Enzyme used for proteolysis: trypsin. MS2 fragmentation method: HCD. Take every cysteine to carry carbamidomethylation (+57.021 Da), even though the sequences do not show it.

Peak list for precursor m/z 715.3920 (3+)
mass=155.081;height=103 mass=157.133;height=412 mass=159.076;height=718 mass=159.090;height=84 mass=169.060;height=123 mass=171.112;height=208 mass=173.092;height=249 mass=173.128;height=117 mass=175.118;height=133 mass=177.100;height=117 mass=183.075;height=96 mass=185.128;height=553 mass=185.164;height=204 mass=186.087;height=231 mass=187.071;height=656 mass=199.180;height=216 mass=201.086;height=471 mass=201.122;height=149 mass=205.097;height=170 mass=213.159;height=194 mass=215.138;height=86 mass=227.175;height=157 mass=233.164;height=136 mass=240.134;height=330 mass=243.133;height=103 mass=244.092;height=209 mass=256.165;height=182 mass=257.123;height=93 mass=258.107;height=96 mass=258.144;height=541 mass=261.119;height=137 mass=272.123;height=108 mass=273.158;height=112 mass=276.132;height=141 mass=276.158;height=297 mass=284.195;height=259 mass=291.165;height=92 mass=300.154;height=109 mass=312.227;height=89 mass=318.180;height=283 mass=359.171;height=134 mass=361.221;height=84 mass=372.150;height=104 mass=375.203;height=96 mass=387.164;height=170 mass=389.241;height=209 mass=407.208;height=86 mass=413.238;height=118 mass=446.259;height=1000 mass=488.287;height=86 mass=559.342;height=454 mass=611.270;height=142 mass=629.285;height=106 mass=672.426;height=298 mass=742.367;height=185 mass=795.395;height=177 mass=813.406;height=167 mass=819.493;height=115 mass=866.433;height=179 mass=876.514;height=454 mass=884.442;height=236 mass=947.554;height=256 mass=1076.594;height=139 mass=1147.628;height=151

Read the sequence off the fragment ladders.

The precursor ion (m/z 715.3920, charge 3+) has a neutral mass of 2143.154 Da.

Start at 19.018 (water plus a proton) and follow the y series from the C-terminus:
y2 276.158: +257.140 = a gap that may be E + K, or R + T (this step gives no order)
y3 389.241: +113.083 = L/I
y4 446.259: +57.018 = G
y5 559.342: +113.083 = L/I
y6 672.426: +113.084 = L/I
y7 819.493: +147.067 = F
y8 876.514: +57.021 = G
y9 947.554: +71.040 = A
y10 1076.594: +129.040 = E
y11 1147.628: +71.034 = A
Step from the final y ion to the whole peptide (MH+): 996.53 = a gap, left open

From the N-terminus, the b series, with one proton (1.007) as its origin:
b(n) 187.071: +186.064 = a gap that may be W, or A + D, or E + G (this step gives no order)
b(n) 244.092: +57.021 = G
b(n) 372.150: +128.058 = Q
b(n) 629.285: +257.135 = a gap that may be A + W, or E + K, or R + T (this step gives no order)
b(n) 742.367: +113.082 = L/I
b(n) 813.406: +71.039 = A
b(n) 884.442: +71.036 = A

Joining the ladders at b 884.442 and y 1147.628: 113.10 = L/I

These steps get as far as [gap 186.064]GQ[gap 257.135]LAALAEAGFLLGL[gap 257.140], leaving the gaps open. Read L as L or I.

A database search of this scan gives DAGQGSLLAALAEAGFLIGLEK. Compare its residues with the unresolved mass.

DA weighs 186.064, for the gap of 186.064.
GSL weighs 257.138, for the gap of 257.135.
EK weighs 257.138, for the gap of 257.140.
Calculated mass 2143.152 Da; observed 2143.154 Da.

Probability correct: 0.99
Peaks accounted for:
| m/z | ion |
|---|---|
| 157.133 | int(LA-CO) |
| 159.076 | a2 |
| 169.060 | b2-H2O |
| 171.112 | int(IG) |
| 173.092 | int(AE-CO) |
| 173.128 | int(SL-CO) |
| 177.100 | int(GF-CO) |
| 183.075 | int(AE-H2O) |
| 185.128 | int(LA) |
| 186.087 | int(GQ) |
| 187.071 | b2 |
| 199.180 | int(LL-CO) |
| 201.086 | int(AE) |
| 201.122 | int(SL) |
| 205.097 | int(GF) |
| 215.138 | int(LE-CO) |
| 227.175 | int(LL) |
| 243.133 | int(LE) |
| 244.092 | b3 |
| 256.165 | int(LAA) |
| 257.123 | int(AGQ) |
| 258.107 | int(EAG) |
| 258.144 | y2-H2O |
| 272.123 | int(AEA) |
| 276.132 | int(AGF) |
| 276.158 | y2 |
| 284.195 | int(LIG) |
| 300.154 | int(GLE) |
| 318.180 | int(GFL) |
| 372.150 | b4 |
| 389.241 | y3 |
| 413.238 | int(IGLE) |
| 446.259 | y4 |
| 559.342 | y5 |
| 611.270 | b7-H2O |
| 629.285 | b7 |
| 672.426 | y6 |
| 742.367 | b8 |
| 795.395 | b9-H2O |
| 813.406 | b9 |
| 819.493 | y7 |
| 866.433 | b10-H2O |
| 876.514 | y8 |
| 884.442 | b10 |
| 947.554 | y9 |
| 1076.594 | y10 |
| 1147.628 | y11 |